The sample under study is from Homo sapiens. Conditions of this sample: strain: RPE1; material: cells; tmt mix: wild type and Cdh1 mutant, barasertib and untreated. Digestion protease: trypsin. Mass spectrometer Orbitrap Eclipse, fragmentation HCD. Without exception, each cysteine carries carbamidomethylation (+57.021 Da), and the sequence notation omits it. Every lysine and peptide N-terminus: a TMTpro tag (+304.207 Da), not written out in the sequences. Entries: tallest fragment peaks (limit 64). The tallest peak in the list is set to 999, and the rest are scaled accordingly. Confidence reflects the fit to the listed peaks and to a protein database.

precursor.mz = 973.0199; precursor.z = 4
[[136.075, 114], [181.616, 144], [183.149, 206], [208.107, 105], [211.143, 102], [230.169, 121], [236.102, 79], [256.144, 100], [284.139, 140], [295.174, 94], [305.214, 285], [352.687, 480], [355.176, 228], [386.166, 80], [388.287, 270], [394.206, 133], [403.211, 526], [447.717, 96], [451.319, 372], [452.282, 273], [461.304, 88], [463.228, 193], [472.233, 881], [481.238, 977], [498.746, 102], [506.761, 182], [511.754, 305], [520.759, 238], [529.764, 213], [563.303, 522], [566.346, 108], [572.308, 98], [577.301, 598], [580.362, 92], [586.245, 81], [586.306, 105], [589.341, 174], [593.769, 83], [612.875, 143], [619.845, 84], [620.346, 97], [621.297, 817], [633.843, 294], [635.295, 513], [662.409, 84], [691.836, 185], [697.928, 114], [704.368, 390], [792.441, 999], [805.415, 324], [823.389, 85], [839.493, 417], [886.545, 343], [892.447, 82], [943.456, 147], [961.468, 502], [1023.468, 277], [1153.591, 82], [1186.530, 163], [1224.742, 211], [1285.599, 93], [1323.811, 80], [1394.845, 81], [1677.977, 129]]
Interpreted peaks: 451.319 [y1+ +K], 566.346 [y2+ +D], 792.441 [y4+ +PE], 1224.742 [y5+ +K], 612.875 [y5++], 1323.811 [y6+ +V], 662.409 [y6++], 1394.845 [y7+ +A], 697.928 [y7++], 1677.977 [y9+ +PW], 839.493 [y9++], 452.282 [b1+ +F], 589.341 [b2+ +H], 295.174 [b2++], 704.368 [b3+ +D], 352.687 [b3++], 805.415 [b4+ +T], 403.211 [b4++], 892.447 [b5+ +S], 635.295 [b8++ +S(ph)PL], 691.836 [b9++ +L], 394.206 [b4-H2O++], 961.468 [b6-H3PO4+], 481.238 [b6-H3PO4++], 529.764 [b7-H3PO4++], 586.306 [b8-H3PO4++], 183.149 [PL-CO internal], 211.143 [PL internal], 256.144 [PW-CO internal], 284.139 [PW internal], 355.176 [PWA internal], 886.545 [PWAVK internal], 305.214 [whole tag]
Ranked matches: {"FHDTSS(ph)PLLISGTSAAELPWAVKPEDK": "95%"}
Calculated mass: 3888.0532 Da
Mass error: -0.7 ppm
Cleavages seen: 14 of 26
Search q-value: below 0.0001
Precursor neutral mass: 3888.050 Da
Stretches of unproven order: S6-L8, I10-L18, P19-W20, P24-E25